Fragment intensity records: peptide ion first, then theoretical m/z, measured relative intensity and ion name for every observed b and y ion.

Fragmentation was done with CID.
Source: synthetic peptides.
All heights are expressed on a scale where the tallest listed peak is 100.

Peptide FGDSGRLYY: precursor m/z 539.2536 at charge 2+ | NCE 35
182.081,"34.7" "y1"
205.097,"17.3" "b2"
320.124,"25.7" "b3"
336.179,"0.1" "y5(2+)"
345.145,"26.4" "y2"
367.185,"1.6" "b7(2+)"
407.156,"12.1" "b4"
437.209,"4.5" "y7(2+)"
448.717,"97.3" "b8(2+)"
458.229,"5.3" "y3"
464.178,"1.6" "b5"
465.719,"1.4" "y8(2+)"
614.330,"4.6" "y4"
620.279,"17.7" "b6"
671.351,"35.6" "y5"
733.363,"38.9" "b7"
758.383,"38.1" "y6"
873.410,"42.6" "y7"
896.426,"100.0" "b8"
930.432,"23.4" "y8"

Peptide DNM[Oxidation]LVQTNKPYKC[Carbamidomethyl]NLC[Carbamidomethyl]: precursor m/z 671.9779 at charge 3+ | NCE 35
230.077,"2.6" "b2"
292.133,"1.8" "y2"
377.113,"10.5" "b3"
406.175,"0.4" "y3"
429.186,"0.6" "y6(2+)"
477.712,"6.5" "y7(2+)"
490.197,"7.7" "b4"
530.758,"2.0" "b9(2+)"
541.760,"4.2" "y8(2+)"
566.206,"2.6" "y4"
579.285,"3.2" "b10(2+)"
589.265,"16.2" "b5"
598.781,"9.0" "y9(2+)"
649.305,"22.3" "y10(2+)"
660.816,"14.6" "b11(2+)"
694.301,"2.1" "y5"
713.334,"43.4" "y11(2+)"
717.324,"5.0" "b6"
762.869,"46.9" "y12(2+)"
804.879,"3.1" "b13(2+)"
818.371,"3.8" "b7"
819.411,"50.2" "y13(2+)"
857.364,"2.5" "y6"
861.901,"11.1" "b14(2+)"
892.928,"28.5" "y14(2+)"
918.443,"100.0" "b15(2+)"
932.414,"2.6" "b8"
954.417,"15.3" "y7"
1060.509,"2.5" "b9"
1082.512,"0.5" "y8"
1157.562,"0.1" "b10"
1196.555,"0.1" "y9"
1297.603,"0.1" "y10"
1320.625,"0.5" "b11"
1448.720,"0.1" "b12"

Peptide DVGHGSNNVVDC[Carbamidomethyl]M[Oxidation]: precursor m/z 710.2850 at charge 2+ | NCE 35
215.103,"0.4" "b2"
272.124,"0.2" "b3"
277.122,"0.3" "b6(2+)"
326.084,"21.4" "y2"
334.143,"0.1" "b7(2+)"
391.165,"0.2" "b8(2+)"
409.183,"1.2" "b4"
441.111,"51.0" "y3"
466.204,"0.8" "b5"
490.233,"0.6" "b10(2+)"
540.179,"43.9" "y4"
547.747,"0.8" "b11(2+)"
553.237,"1.8" "b6"
574.727,"0.4" "y10(2+)"
603.237,"18.8" "y11(2+)"
627.762,"4.7" "b12(2+)"
639.248,"6.3" "y5"
652.772,"2.2" "y12(2+)"
667.279,"5.0" "b7"
753.291,"3.1" "y6"
781.322,"6.4" "b8"
867.333,"1.7" "y7"
880.391,"64.8" "b9"
954.366,"0.6" "y8"
979.459,"100.0" "b10"
1011.387,"1.6" "y9"
1094.486,"28.1" "b11"
1148.446,"0.5" "y10"
1205.467,"2.1" "y11"
1254.517,"13.2" "b12"

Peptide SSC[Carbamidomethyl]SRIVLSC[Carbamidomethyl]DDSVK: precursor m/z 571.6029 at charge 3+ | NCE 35
175.071,"10.2" "b2"
246.181,"5.4" "y2"
282.137,"1.4" "y5(2+)"
333.213,"6.6" "y3"
335.102,"2.8" "b3"
346.163,"9.8" "b6(2+)"
362.153,"7.0" "y6(2+)"
395.697,"45.6" "b7(2+)"
405.669,"26.5" "y7(2+)"
422.134,"2.9" "b4"
448.240,"4.3" "y4"
452.239,"56.3" "b8(2+)"
462.211,"49.6" "y8(2+)"
495.755,"29.3" "b9(2+)"
511.745,"12.7" "y9(2+)"
563.267,"63.3" "y5"
568.287,"0.6" "y10(2+)"
578.235,"6.1" "b5"
633.284,"5.5" "b11(2+)"
646.337,"8.1" "y11(2+)"
689.853,"36.2" "y12(2+)"
691.319,"32.9" "b6"
723.298,"33.8" "y6"
734.314,"4.9" "b13(2+)"
769.869,"100.0" "y13(2+)"
783.848,"8.8" "b14(2+)"
790.388,"40.1" "b7"
810.330,"84.1" "y7"
813.385,"5.7" "y14(2+)"
903.472,"17.0" "b8"
923.414,"48.1" "y8"
990.504,"1.9" "b9"
1022.482,"7.0" "y9"
1135.566,"1.5" "y10"
1291.667,"0.4" "y11"

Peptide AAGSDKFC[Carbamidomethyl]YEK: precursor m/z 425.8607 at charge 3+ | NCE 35
143.081,"7.5" "b2"
147.113,"0.3" "y1"
200.103,"0.5" "b3"
276.155,"0.3" "y2"
287.135,"0.3" "b4"
300.128,"0.1" "y4(2+)"
339.166,"0.2" "b7(2+)"
373.663,"0.6" "y5(2+)"
402.162,"2.4" "b5"
419.182,"0.2" "b8(2+)"
437.710,"0.6" "y6(2+)"
439.219,"0.6" "y3"
495.223,"1.7" "y7(2+)"
500.713,"0.2" "b9(2+)"
530.257,"0.3" "b6"
538.740,"2.9" "y8(2+)"
565.235,"0.6" "b10(2+)"
567.250,"100.0" "y9(2+)"
599.249,"0.6" "y4"
602.769,"11.5" "y10(2+)"
677.325,"0.2" "b7"
746.318,"0.4" "y5"
837.356,"0.1" "b8"
989.440,"0.1" "y7"
1000.419,"0.1" "b9"

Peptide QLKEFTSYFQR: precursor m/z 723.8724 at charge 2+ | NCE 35
242.150,"0.9" "b2"
303.178,"7.6" "y2"
370.245,"1.9" "b3"
374.205,"1.6" "b6(2+)"
401.198,"1.2" "y6(2+)"
417.721,"0.5" "b7(2+)"
450.246,"18.3" "y3"
499.253,"8.0" "b8(2+)"
499.287,"8.0" "b4"
539.254,"1.3" "y8(2+)"
603.301,"80.1" "y9(2+)"
613.309,"15.2" "y4"
646.356,"6.6" "b5"
659.843,"21.5" "y10(2+)"
700.341,"35.9" "y5"
747.404,"3.5" "b6"
801.389,"52.2" "y6"
834.436,"3.3" "b7"
948.457,"100.0" "y7"
997.499,"3.6" "b8"
1077.500,"75.3" "y8"
1144.567,"2.0" "b9"
1205.595,"28.1" "y9"
1272.626,"3.2" "b10"

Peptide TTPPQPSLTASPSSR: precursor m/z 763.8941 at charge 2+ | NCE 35
262.151,"0.1" "y2"
300.155,"0.1" "b3"
349.183,"0.1" "y3"
353.180,"0.1" "y7(2+)"
397.208,"0.1" "b4"
446.236,"0.9" "y4"
453.238,"0.1" "y9(2+)"
525.267,"0.9" "b5"
533.268,"0.5" "y5"
565.794,"0.3" "y11(2+)"
604.305,"0.4" "y6"
614.320,"0.1" "y12(2+)"
622.320,"0.1" "b6"
662.846,"100.0" "y13(2+)"
705.353,"0.8" "y7"
709.352,"0.1" "b7"
713.370,"0.4" "y14(2+)"
818.437,"0.1" "y8"
822.436,"0.4" "b8"
905.469,"0.1" "y9"
923.483,"0.3" "b9"
994.520,"0.3" "b10"
1002.521,"3.8" "y10"
1081.552,"0.6" "b11"
1130.580,"0.1" "y11"
1178.605,"0.1" "b12"
1227.633,"1.1" "y12"
1265.637,"0.1" "b13"
1324.686,"0.7" "y13"
1352.669,"0.1" "b14"

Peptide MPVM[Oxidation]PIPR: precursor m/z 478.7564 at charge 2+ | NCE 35
175.119,"5.1" "y1"
229.101,"3.5" "b2"
241.658,"1.3" "y4(2+)"
272.172,"12.3" "y2"
315.176,"3.8" "y5(2+)"
328.169,"26.6" "b3"
364.710,"10.6" "y6(2+)"
385.256,"2.0" "y3"
413.236,"100.0" "y7(2+)"
475.204,"1.9" "b4"
482.309,"15.3" "y4"
572.257,"0.2" "b5"
629.344,"30.6" "y5"
685.341,"7.8" "b6"
728.412,"27.1" "y6"
782.394,"2.7" "b7"
825.465,"26.0" "y7"